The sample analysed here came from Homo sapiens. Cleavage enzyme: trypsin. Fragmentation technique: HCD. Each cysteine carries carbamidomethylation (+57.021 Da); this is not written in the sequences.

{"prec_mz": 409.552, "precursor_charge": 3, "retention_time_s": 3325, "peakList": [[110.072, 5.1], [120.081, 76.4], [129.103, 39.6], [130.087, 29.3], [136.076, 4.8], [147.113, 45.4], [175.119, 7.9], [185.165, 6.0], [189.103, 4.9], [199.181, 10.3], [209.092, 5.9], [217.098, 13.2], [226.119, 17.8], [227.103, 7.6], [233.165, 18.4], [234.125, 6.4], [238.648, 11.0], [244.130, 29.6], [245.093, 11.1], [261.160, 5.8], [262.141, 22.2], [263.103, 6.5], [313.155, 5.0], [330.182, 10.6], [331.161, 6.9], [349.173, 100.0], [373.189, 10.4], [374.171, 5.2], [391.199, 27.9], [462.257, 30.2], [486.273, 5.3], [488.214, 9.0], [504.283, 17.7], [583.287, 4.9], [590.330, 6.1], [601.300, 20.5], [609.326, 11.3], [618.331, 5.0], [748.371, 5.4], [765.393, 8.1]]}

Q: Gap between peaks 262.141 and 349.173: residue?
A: A residue mass of 87.032, that of serine (S), matches the observed gap of 87.032.

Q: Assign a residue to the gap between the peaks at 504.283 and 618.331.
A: Observed 114.048, residue mass 114.043, matched to asparagine (N).

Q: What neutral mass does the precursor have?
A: First m/z − 1.00728, then × 3: 1225.634 Da.

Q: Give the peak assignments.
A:
ion	m/z
y3	349.173
immonium F	120.081
y1	147.113
y1-H2O	129.103
y4	462.257
b2	244.130
y1-NH3	130.087
b3	391.199
y2	262.141
b5-NH3	601.300
int. FI-CO	233.165
b2-H2O	226.119
b4	504.283
y5	609.326
b3-H2O	373.189
b6	765.393
b2-NH3	227.103
y3-H2O	331.161
int. DF	263.103
a5	590.330
int. FI	261.160
b6-NH3	748.371
b4-H2O	486.273
b3-NH3	374.171
b5	618.331

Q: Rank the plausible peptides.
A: KDFINFISDK
Confidence: 99%

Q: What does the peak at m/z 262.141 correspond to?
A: The m/z 262.141 peak is y2, meaning the last 2 residues (DK), charge 1+.

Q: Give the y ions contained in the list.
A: y1, y2, y3, y4 and y5.